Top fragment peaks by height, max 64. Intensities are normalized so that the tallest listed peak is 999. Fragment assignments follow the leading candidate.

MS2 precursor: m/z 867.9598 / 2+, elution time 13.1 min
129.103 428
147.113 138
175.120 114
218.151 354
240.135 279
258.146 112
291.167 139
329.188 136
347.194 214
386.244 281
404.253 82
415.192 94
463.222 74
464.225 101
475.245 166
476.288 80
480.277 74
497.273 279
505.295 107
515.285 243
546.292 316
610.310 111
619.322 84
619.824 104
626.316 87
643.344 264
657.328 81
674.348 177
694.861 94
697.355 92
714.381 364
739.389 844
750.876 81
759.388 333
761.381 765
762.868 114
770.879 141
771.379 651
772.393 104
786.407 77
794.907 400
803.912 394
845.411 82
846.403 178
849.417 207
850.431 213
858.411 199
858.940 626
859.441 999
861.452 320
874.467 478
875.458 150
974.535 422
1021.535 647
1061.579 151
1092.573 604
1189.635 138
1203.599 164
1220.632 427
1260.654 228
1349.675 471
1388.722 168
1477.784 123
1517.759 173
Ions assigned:
* 147.113 = y1
* 218.151 = y2
* 347.194 = y3
* 546.292 = y5
* 674.348 = y6
* 761.381 = y7
* 874.467 = y8
* 1021.535 = y9
* 1092.573 = y10
* 1220.632 = y11
* 1349.675 = y12
* 1477.784 = y13
* 739.389 = y13^2
* 803.912 = y14^2
* 258.146 = b2
* 386.244 = b3
* 515.285 = b4
* 643.344 = b5
* 714.381 = b6
* 861.452 = b7
* 974.535 = b8
* 1189.635 = b10
* 1260.654 = b11
* 1388.722 = b12
* 694.861 = b12^2
* 1517.759 = b13
* 759.388 = b13^2
* 794.907 = b14^2
* 129.103 = y1-H2O
* 657.328 = y6-NH3
* 1203.599 = y11-NH3
* 240.135 = b2-H2O
* 497.273 = b4-H2O
* 626.316 = b5-NH3
* 697.355 = b6-NH3
* 750.876 = b13-NH3^2
* 859.441 = parent-NH3^2
Possible sequences:
#1 KEKEQAFLSQAQEAK (confidence 0.99)
Calculated mass: 1733.8948 Da
Bond coverage: 14 of 14
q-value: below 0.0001
Protein match: Flagellar motor switch protein FliN (fliN, Q72G17)
Protein positions: 54-68
Taxon: Nitratidesulfovibrio vulgaris
Measured neutral mass: 1733.905 Da
Order not fixed by the main ion series: none

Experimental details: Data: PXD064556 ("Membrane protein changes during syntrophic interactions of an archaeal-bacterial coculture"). Species in the dataset: Nitratidesulfovibrio vulgaris str. Hildenborough and Methanococcus maripaludis S2. Conditions of this sample: material: whole cells; medium: CCMA medium, anaerobic, 37 °C; time: stationary phase. Digestion was done with trypsin. Setup: Orbitrap Exploris 480, HCD.